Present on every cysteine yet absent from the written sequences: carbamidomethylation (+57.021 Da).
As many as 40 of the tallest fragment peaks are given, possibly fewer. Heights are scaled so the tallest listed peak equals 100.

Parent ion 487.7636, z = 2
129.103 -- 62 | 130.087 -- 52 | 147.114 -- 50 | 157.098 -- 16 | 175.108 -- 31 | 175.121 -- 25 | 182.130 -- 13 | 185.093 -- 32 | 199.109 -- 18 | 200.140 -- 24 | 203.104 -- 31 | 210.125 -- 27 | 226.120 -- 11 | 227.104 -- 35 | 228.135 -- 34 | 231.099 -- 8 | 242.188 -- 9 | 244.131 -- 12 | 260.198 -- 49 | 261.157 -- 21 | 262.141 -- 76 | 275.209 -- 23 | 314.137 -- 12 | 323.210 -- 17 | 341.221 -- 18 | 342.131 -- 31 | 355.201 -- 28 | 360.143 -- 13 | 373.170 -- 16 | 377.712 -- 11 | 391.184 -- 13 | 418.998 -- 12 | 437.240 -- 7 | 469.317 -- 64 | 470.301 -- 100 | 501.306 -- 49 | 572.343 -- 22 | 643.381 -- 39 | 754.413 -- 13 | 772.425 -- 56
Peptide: TTEAAPEKK
Assignment confidence: 0.99
Runners-up: n/a
Mods: none; Molecular formula: C41H71N11O16; Error: +4.7 ppm; Matched intensity: 44%; Bonds covered: 7 of 8; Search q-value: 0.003; Measured neutral mass: 973.513 Da; Peptide ends: one end was not made by the enzyme
Ion assignments: [(147.11, "y1"), (275.21, "y2"), (501.31, "y4"), (572.34, "y5"), (643.38, "y6"), (772.43, "y7"), (437.24, "y8²⁺"), (203.10, "b2"), (129.10, "y1-H2O"), (130.09, "y1-NH3"), (754.41, "y7-H2O"), (377.71, "y7-H2O²⁺"), (185.09, "b2-H2O"), (314.14, "b3-H2O"), (175.11, "a2"), (355.20, "int. PEK")]

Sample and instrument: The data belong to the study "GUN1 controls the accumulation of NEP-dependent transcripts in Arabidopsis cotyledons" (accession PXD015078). Source organism: Arabidopsis thaliana. Experimental condition: strain: Col-0; genotype: wild type; material: seedlings (cotyledons); treatment: lincomycin; time: 6 days after sowing; extract: soluble protein fraction. The digestion used trypsin. The instrument used was Q Exactive.